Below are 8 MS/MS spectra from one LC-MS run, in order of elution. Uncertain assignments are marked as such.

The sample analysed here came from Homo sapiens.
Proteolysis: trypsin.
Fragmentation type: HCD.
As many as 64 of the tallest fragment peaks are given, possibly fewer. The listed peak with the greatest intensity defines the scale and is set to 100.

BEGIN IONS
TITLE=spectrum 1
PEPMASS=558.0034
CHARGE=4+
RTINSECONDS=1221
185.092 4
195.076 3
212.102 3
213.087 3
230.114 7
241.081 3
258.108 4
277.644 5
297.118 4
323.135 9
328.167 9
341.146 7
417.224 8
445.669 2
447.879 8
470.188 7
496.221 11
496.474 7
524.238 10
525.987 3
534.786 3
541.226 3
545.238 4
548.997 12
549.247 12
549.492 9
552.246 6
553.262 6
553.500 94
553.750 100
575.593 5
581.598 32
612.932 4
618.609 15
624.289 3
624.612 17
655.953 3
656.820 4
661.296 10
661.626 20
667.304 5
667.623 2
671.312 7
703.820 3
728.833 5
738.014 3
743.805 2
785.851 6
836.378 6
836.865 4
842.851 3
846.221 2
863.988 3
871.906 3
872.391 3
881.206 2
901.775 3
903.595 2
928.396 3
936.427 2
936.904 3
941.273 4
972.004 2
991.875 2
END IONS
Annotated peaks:
y4 417.224
y5²⁺ 277.644
y6²⁺ 328.167
y12²⁺ 671.312
y12³⁺ 447.879
y13²⁺ 728.833
y14²⁺ 785.851
y14³⁺ 524.238
y15²⁺ 836.378
y16²⁺ 871.906
y16³⁺ 581.598
y17²⁺ 936.427
y17³⁺ 624.612
y18³⁺ 667.304
y19⁴⁺ 525.987
b2 230.114
b2-H2O 212.102
b2-NH3 213.087
b3-NH3 341.146
b4-NH3 470.188
b5-NH3 541.226
precursor-H2O⁴⁺ 553.500
precursor-NH3⁴⁺ 553.750
internal-QE 258.108
Top candidate: QTQEATNDQN[Deamidated]RGTETHGQGR - tentative, 55%; or QTQEATNDQ[Deamidated]NRGTETHGQGR - tentative, 40%
Positional isomers that this scan does not fully resolve.
Species: Homo sapiens

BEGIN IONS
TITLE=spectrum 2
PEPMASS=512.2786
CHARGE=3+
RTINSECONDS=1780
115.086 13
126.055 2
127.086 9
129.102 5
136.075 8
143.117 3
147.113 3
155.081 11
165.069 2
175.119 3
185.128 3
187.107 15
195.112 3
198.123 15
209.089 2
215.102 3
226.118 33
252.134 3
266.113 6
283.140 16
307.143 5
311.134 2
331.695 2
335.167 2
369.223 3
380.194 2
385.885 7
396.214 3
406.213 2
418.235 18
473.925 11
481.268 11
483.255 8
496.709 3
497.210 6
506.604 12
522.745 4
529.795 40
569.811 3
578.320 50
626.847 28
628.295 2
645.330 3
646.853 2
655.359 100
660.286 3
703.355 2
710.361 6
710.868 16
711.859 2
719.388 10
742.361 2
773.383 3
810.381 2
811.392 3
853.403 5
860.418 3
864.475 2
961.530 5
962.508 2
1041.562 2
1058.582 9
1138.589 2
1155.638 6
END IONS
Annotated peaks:
y1 175.119
y3 369.223
y8 864.475
y9 961.530
y9²⁺ 481.268
y10 1058.582
y10²⁺ 529.795
y11 1155.638
y11²⁺ 578.320
y12²⁺ 626.847
y12³⁺ 418.235
y13²⁺ 655.359
y14²⁺ 719.388
b2 226.118
b3 283.140
b4 380.194
y10-NH3 1041.562
y11-NH3²⁺ 569.811
y14-NH3²⁺ 710.868
b2-NH3 209.089
b3-NH3 266.113
a2 198.123
precursor-NH3³⁺ 506.604
internal-GP-CO 127.086
internal-GP 155.081
internal-PP 195.112
internal-GPP 252.134
Top candidate: PQGPPPPPQGGRPPR - firm, 99%
Modified residues: none
Formula: C68H107N23O18
Intensity explained: 73%
Species: Homo sapiens

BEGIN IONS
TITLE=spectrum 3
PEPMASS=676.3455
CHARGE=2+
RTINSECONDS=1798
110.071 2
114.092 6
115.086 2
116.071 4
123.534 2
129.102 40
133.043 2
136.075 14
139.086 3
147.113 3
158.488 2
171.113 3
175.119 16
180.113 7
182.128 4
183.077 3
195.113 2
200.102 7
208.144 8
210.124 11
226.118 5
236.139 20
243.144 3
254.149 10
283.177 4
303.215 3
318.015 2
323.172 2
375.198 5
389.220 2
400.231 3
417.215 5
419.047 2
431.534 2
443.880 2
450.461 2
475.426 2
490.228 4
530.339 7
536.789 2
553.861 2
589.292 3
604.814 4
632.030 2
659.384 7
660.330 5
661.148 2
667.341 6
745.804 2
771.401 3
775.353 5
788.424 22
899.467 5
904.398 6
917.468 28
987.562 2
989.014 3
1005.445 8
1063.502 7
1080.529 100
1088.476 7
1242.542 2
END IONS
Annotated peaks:
y1 175.119
y2 303.215
y4 530.339
y5 659.384
y6 788.424
y7 917.468
y8 1080.529
y9²⁺ 604.814
b9²⁺ 589.292
y3-NH3 400.231
y6-NH3 771.401
y8-NH3 1063.502
b2-H2O 254.149
b3-H2O 417.215
a1 116.071
precursor-H2O²⁺ 667.341
internal-NK 243.144
Imm-Y 136.075
Top candidate: [Acetyl]-TKYEEEINKR - firm, 99%
Modified residues: acetylation on the N-terminus
Formula: C58H94N16O21
Intensity explained: 53%
Species: Homo sapiens

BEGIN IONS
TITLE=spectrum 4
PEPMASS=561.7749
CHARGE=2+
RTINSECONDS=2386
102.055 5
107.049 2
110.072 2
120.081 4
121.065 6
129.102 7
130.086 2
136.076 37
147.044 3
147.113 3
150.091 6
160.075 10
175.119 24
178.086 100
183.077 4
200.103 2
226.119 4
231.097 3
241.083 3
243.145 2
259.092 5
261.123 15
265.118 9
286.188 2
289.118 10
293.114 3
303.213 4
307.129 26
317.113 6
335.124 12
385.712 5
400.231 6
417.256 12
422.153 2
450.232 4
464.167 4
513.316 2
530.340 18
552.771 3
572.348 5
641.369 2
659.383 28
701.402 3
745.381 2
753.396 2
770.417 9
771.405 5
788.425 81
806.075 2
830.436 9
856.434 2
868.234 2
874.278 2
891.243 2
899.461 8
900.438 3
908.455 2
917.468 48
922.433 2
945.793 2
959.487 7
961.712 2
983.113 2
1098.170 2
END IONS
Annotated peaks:
y1 175.119
y2 303.213
y3 417.256
y4 530.340
y5 659.383
y6 788.425
y7 917.468
b2 335.124
b3 464.167
y2-NH3 286.188
y3-NH3 400.231
y4-NH3 513.316
y5-H2O 641.369
y6-H2O 770.417
y6-NH3 771.405
y6-H2O²⁺ 385.712
y7-H2O 899.461
y7-NH3 900.438
y7-H2O²⁺ 450.232
b2-H2O 317.113
a1 178.086
a2 307.129
precursor-H2O²⁺ 552.771
internal-EE-CO 231.097
internal-EE-H2O 241.083
internal-NK 243.145
internal-EE 259.092
Imm-E 102.055
Imm-Y 136.076
Top candidate: [Acetyl]-YEEEINKR - firm, 99%
Modified residues: acetylation on the N-terminus
Formula: C48H75N13O18
Intensity explained: 77%

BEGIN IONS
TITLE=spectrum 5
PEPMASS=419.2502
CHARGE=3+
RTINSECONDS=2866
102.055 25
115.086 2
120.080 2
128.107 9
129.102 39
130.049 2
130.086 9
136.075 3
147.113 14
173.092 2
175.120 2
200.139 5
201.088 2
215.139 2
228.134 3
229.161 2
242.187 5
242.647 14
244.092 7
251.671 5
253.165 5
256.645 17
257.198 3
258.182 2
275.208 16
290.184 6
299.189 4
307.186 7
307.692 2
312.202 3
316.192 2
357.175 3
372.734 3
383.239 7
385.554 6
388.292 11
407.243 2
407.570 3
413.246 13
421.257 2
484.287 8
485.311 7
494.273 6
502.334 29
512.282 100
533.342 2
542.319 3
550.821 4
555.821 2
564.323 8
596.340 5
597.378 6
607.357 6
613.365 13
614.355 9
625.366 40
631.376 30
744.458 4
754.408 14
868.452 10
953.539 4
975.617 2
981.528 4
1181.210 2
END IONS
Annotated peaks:
y1 147.113
y2 275.208
y3 388.292
y4 502.334
y4²⁺ 251.671
y5 631.376
y5²⁺ 316.192
y6 744.458
y6²⁺ 372.734
y9²⁺ 550.821
b2 312.202
b3 383.239
b4 512.282
b4²⁺ 256.645
b5 625.366
b6 754.408
b7 868.452
b8 981.528
y1-H2O 129.102
y1-NH3 130.086
y2-H2O 257.198
y2-NH3 258.182
y4-NH3 485.311
y5-H2O 613.365
y5-NH3 614.355
y5-H2O²⁺ 307.186
b4-H2O 494.273
b5-H2O 607.357
a1 128.107
a4 484.287
a8 953.539
precursor-H2O³⁺ 413.246
internal-AE-CO 173.092
internal-NI-CO 200.139
internal-AE 201.088
internal-NI 228.134
internal-IK 242.187
internal-EN 244.092
internal-IEN 357.175
Imm-E 102.055
Top candidate: [Acetyl]-LRAEIENIKK - firm, 99%
Modified residues: acetylation on the N-terminus
Formula: C55H98N16O17
Intensity explained: 85%
Species: Homo sapiens

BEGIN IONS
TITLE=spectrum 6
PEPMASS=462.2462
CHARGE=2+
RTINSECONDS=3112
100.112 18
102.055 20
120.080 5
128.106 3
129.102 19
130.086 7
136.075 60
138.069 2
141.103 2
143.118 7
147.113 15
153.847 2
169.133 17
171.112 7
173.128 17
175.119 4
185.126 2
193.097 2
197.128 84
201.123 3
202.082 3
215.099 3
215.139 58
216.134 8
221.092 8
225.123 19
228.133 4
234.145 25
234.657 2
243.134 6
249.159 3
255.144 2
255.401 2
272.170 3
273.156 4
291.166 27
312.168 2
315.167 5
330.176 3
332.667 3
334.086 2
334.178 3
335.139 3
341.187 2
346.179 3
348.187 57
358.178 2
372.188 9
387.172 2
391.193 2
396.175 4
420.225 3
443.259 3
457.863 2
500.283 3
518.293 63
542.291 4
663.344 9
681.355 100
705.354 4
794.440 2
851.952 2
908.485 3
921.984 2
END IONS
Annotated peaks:
y1 147.113
y2 234.145
y3 291.166
y4 348.187
y6 518.293
y7 681.355
y8 794.440
b2 243.134
y1-H2O 129.102
y1-NH3 130.086
y2-H2O 216.134
y3-H2O 273.156
y4-H2O 330.176
y5-H2O 443.259
y6-H2O 500.283
y7-H2O 663.344
y7-NH3²⁺ 332.667
b2-H2O 225.123
a1 102.055
a2 215.139
internal-GL-CO 143.118
internal-GL 171.112
internal-YG-CO 193.097
internal-GGS 202.082
internal-YG 221.092
internal-GLG 228.133
internal-LGGS 315.167
internal-LYG 334.178
Imm-Y 136.075
Top candidate: [Acetyl]-SLYGLGGSK - firm, 99%
Modified residues: acetylation on the N-terminus
Formula: C41H66N10O14
Intensity explained: 71%

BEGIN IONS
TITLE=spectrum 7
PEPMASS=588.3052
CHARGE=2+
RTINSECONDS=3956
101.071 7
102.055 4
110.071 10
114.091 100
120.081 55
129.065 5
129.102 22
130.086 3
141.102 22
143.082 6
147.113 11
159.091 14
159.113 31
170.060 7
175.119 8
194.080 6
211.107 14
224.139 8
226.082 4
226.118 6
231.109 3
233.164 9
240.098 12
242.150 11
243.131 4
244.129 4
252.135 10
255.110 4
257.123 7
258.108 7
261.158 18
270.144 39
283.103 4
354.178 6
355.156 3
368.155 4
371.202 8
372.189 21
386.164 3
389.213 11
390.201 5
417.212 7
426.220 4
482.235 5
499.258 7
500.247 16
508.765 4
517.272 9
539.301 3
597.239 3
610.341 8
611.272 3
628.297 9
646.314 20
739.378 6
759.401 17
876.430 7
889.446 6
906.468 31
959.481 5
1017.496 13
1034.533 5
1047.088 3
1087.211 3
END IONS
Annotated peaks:
y1 147.113
y2 261.158
y3 389.213
y4 517.272
y5 646.314
y6 759.401
y7 906.468
y8 1034.533
b2 270.144
b3 417.212
y1-H2O 129.102
y1-NH3 130.086
y2-NH3 244.129
y3-NH3 372.189
y4-H2O 499.258
y4-NH3 500.247
y5-H2O 628.297
y6-H2O²⁺ 371.202
y7-NH3 889.446
y8-NH3 1017.496
y8-H2O²⁺ 508.765
b2-H2O 252.135
a1 114.091
a2 242.150
internal-EQ-H2O 240.098
internal-LE 243.131
internal-QQ 257.123
internal-EQ 258.108
internal-EQQ-H2O 368.155
internal-EQQ 386.164
internal-FLE 390.201
Imm-Q 101.071
Imm-E 102.055
Imm-F 120.081
Top candidate: [Acetyl]-VQFLEQQNK - firm, 99%
Modified residues: acetylation on the N-terminus
Formula: C52H82N14O17
Intensity explained: 70%
Species: Homo sapiens

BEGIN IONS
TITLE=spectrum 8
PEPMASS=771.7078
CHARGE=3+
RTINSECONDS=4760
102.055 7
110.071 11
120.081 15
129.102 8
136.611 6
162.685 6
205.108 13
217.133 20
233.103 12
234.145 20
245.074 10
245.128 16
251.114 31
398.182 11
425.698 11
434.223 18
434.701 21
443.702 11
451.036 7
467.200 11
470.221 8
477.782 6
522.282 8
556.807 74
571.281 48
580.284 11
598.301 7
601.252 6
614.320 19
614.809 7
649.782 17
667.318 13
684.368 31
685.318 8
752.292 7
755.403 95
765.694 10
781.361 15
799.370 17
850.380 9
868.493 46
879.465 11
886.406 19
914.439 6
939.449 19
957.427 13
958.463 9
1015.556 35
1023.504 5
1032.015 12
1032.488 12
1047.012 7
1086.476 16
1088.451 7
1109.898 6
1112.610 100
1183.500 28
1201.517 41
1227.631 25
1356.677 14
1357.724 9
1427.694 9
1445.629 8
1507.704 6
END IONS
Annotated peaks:
y2 234.145
y4 434.223
y5 571.281
y6 684.368
y7 755.403
y8 868.493
y9 1015.556
y10 1112.610
y10²⁺ 556.807
y11 1227.631
y11²⁺ 614.320
y12 1356.677
y13 1427.694
y18²⁺ 958.463
y19²⁺ 1032.015
b2 251.114
b3 398.182
b5 598.301
b6 685.318
b7 799.370
b8 886.406
b8²⁺ 443.702
b9 957.427
b10 1086.476
b11 1201.517
b11²⁺ 601.252
b12²⁺ 649.782
b13 1445.629
y1-H2O 129.102
y19-NH3²⁺ 1023.504
b2-H2O 233.103
b4-H2O 467.200
b5-H2O 580.284
b6-H2O 667.318
b7-H2O 781.361
b8-H2O²⁺ 434.701
b9-H2O²⁺ 470.221
b11-H2O 1183.500
precursor-H2O³⁺ 765.694
internal-PF-CO 217.133
internal-PF 245.128
Imm-E 102.055
Imm-H 110.071
Imm-F 120.081
Top candidate: [Acetyl]-AHFSISNSAEDPFIAIHAESK - firm, 99%
Modified residues: acetylation on the N-terminus
Formula: C103H153N27O34
Intensity explained: 85%